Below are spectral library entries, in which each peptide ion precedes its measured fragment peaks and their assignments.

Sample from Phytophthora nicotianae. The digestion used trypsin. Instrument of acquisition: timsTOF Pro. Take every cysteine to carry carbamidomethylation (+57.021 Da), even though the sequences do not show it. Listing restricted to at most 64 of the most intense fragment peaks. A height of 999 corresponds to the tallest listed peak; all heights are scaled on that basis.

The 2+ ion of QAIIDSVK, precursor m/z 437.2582
230.125 : 41 | 268.166 : 87 | 295.175 : 42 b(3)-H2O
298.136 : 35 | 331.138 : 60 | 333.214 : 178 y(3)
338.215 : 71 | 344.164 : 27 | 354.232 : 27
356.225 : 105 | 369.211 : 26 | 381.256 : 27
385.206 : 27 | 387.220 : 37 | 397.210 : 63
408.262 : 40 b(4)-H2O | 411.232 : 30 | 415.216 : 30
418.196 : 79 | 428.252 : 344 p-H2O++ | 428.750 : 438
430.269 : 134 | 448.241 : 642 y(4) | 449.256 : 136
456.248 : 26 | 483.302 : 39 | 500.247 : 45
505.281 : 31 | 510.296 : 44 | 517.275 : 39
523.295 : 309 | 532.326 : 46 | 543.368 : 120
553.333 : 28 | 561.326 : 999 y(5) | 569.300 : 26
571.322 : 80 | 581.329 : 27 | 584.255 : 25
592.304 : 184 | 601.368 : 31 | 610.325 : 369 b(6)-H2O
613.544 : 40 | 614.402 : 355 | 616.364 : 68
628.418 : 34 | 630.359 : 46 | 634.321 : 41
644.222 : 36 | 656.406 : 27 | 674.411 : 663 y(6)
677.407 : 42 | 688.373 : 37 | 691.381 : 97
711.461 : 369 | 730.388 : 29 | 740.396 : 29
745.444 : 287 y(7) | 748.428 : 41 | 755.424 : 44
760.439 : 55 | 811.422 : 26 | 819.474 : 47
1107.678 : 62
Assignment confidence: 0.99

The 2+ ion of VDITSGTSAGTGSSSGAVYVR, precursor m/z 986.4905
429.235 : 22 b(4) | 437.254 : 26 y(3) | 498.263 : 10 b(5)-H2O
536.322 : 24 y(4) | 573.287 : 13 b(6) | 656.311 : 15
674.337 : 31 b(7) | 704.369 : 12 | 707.331 : 11
732.357 : 34 | 748.377 : 11 | 750.441 : 19
761.374 : 26 b(8) | 800.430 : 12 | 814.423 : 38
832.419 : 35 b(9) | 834.389 : 11 | 838.439 : 19 y(8)
855.000 : 10 | 877.527 : 13 | 880.870 : 15
925.473 : 22 y(9) | 929.429 : 11 | 936.946 : 20 y(20)++
946.850 : 10 | 954.976 : 11 | 957.439 : 17
966.477 : 17 | 968.977 : 17 | 970.252 : 23
972.478 : 19 b(11)-H2O | 978.869 : 16 | 982.500 : 52 y(10)
990.474 : 11 b(11) | 1046.615 : 13 | 1047.515 : 20 b(12)
1083.591 : 15 | 1122.572 : 13 y(12)-H2O | 1140.578 : 83 y(12)
1141.130 : 17 | 1212.615 : 42 | 1221.572 : 12 b(14)
1298.628 : 17 y(14) | 1536.812 : 10 | 1543.694 : 24
1548.938 : 14 | 1588.766 : 16 | 1592.793 : 17
1644.788 : 25 y(18) | 1758.878 : 28 | 1927.939 : 34
1953.965 : 194 | 1971.970 : 999 p | 1982.533 : 18
1989.958 : 12
Assignment confidence: 0.99

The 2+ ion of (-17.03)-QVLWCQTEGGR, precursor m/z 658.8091
261.125 : 19 | 289.166 : 65 y(3) | 300.170 : 37 internal LW
324.196 : 22 b(3) | 347.128 : 13 | 404.176 : 12 y(7)++
418.210 : 61 y(4) | 476.162 : 13 | 482.278 : 74 a(4)
488.209 : 26 y(8)-H2O++ | 497.523 : 14 | 497.716 : 48
510.273 : 191 b(4) | 519.258 : 143 y(5) | 527.321 : 27
528.306 : 14 | 547.736 : 20 | 550.094 : 12
553.252 : 16 | 559.230 : 21 | 585.369 : 12
592.769 : 23 | 605.310 : 27 | 622.814 : 12
627.817 : 18 | 629.303 : 38 y(6)-H2O | 630.283 : 68 y(6)-NH3
636.325 : 14 | 638.297 : 16 | 640.767 : 18
647.314 : 362 y(6) | 656.380 : 16 | 670.303 : 21 b(5)
689.301 : 18 | 697.439 : 14 | 707.387 : 20
741.254 : 13 | 742.253 : 27 | 771.461 : 15
788.388 : 12 | 789.334 : 13 y(7)-H2O | 790.325 : 58 y(7)-NH3
790.675 : 12 | 798.357 : 14 b(6) | 807.344 : 999 y(7)
807.452 : 32 | 807.606 : 19 | 810.355 : 12
812.397 : 12 | 875.350 : 13 | 900.415 : 17
959.408 : 50 | 976.402 : 92 y(8)-NH3 | 978.464 : 79
982.508 : 19 | 993.425 : 300 y(8) | 1029.443 : 13
1054.490 : 15 | 1056.549 : 15 | 1075.519 : 30
1106.522 : 150 y(9) | 1171.578 : 14 | 1300.623 : 31
1316.650 : 77
Assignment confidence: 0.99

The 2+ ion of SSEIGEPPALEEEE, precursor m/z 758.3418
304.115 : 13 b(3) | 387.189 : 11 internal SEIG | 417.208 : 41
427.033 : 10 | 456.209 : 23 b(5)-H2O | 472.166 : 16
490.183 : 48 | 498.185 : 10 | 508.272 : 22
517.179 : 20 y(4)-H2O | 535.183 : 12 y(4) | 557.247 : 30
567.244 : 17 | 575.267 : 40 a(6) | 585.253 : 115 b(6)-H2O
603.265 : 300 b(6) | 637.323 : 61 internal PPALEE | 648.279 : 38 y(5)
700.314 : 28 b(7) | 719.308 : 13 y(6) | 738.388 : 11
766.363 : 53 | 777.347 : 14 | 797.377 : 26 b(8)
816.361 : 27 y(7) | 868.408 : 55 b(9) | 887.370 : 11
895.404 : 56 y(8)-H2O | 913.417 : 999 y(8) | 947.438 : 26
981.499 : 40 b(10) | 1002.443 : 10 | 1042.469 : 18 y(9)
1078.474 : 13 | 1099.483 : 71 y(10) | 1110.535 : 20 b(11)
1239.577 : 26 b(12) | 1368.622 : 19 b(13) | 1828.050 : 11
Assignment confidence: 0.99

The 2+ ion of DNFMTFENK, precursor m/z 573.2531
230.078 : 77 b(2) | 261.166 : 26 | 279.118 : 23 internal FM
332.124 : 70 | 349.146 : 63 | 372.202 : 21
377.149 : 71 b(3) | 390.201 : 107 y(3) | 412.216 : 32
415.155 : 131 | 432.200 : 32 | 442.183 : 32
445.153 : 23 | 459.224 : 26 | 476.205 : 28
486.192 : 23 | 492.164 : 26 | 501.271 : 32
507.763 : 53 | 537.269 : 223 y(4) | 546.205 : 40
563.774 : 29 | 564.239 : 41 | 564.850 : 36
569.328 : 26 | 579.245 : 22 | 593.229 : 27
608.299 : 20 | 609.242 : 74 b(5) | 620.317 : 28
621.301 : 65 | 623.252 : 58 | 629.352 : 28
638.319 : 999 y(5) | 643.303 : 32 | 656.327 : 23
703.339 : 24 | 705.325 : 26 | 721.254 : 24
733.333 : 23 | 738.289 : 38 b(6)-H2O | 743.435 : 26
745.344 : 27 | 751.344 : 24 y(6)-H2O | 752.329 : 59 y(6)-NH3
769.358 : 963 y(6) | 770.503 : 25 | 771.361 : 60
831.330 : 78 | 833.440 : 38 | 847.489 : 25
850.309 : 23 | 866.409 : 208 | 868.328 : 41 b(7)-NH3
874.446 : 22 | 898.431 : 54 | 916.428 : 663 y(7)
978.416 : 28 | 982.463 : 22 | 997.433 : 26
1023.433 : 28 | 1041.436 : 98 | 1110.462 : 120
1153.440 : 21
Assignment confidence: 0.99